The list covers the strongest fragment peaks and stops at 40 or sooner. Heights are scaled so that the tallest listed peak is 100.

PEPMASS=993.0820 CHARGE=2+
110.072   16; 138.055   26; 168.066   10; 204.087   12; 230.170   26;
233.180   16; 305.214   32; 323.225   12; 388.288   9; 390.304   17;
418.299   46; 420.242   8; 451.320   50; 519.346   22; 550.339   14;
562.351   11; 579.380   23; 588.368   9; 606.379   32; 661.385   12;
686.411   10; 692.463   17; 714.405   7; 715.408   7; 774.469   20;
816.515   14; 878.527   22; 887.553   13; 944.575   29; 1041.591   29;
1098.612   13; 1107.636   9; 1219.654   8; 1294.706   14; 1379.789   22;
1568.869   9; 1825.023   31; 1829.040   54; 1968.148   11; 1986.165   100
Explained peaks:
- cleaved tag, 305.214
- a1, 390.304
- b1, 418.299
- y1, 451.320
- b2, 519.346
- y2-NH3, 562.351
- y2, 579.380
- b3-H2O, 588.368
- b3, 606.379
- y3, 692.463
- b5, 816.515
- y5, 878.527
- b6, 944.575
- y6, 1041.591
- b7, 1107.636
- y9, 1379.789
Best hit: [TMTpro]-LTSPLQYGEIQK[TMTpro] - 0.99
PTMs: a TMTpro tag on the N-terminus and a TMTpro tag on K12 | Calculated monoisotopic mass: 1984.1490 Da | Intensity explained: 46% | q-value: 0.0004 | Neutral mass: 1984.149 Da | Order not fixed by the main ion series: P4-L5, G8-E9

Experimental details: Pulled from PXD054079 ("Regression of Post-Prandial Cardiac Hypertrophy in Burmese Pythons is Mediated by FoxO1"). The biological source of the sample is Python bivittatus. The sample: material: heart ventricle tissue; mixed: pooled feeding timepoints (TMT multiplex). Protease for the digest: trypsin. Measured on Q Exactive HF-X. The software merged each recognised isotope cluster into one peak at charge 1.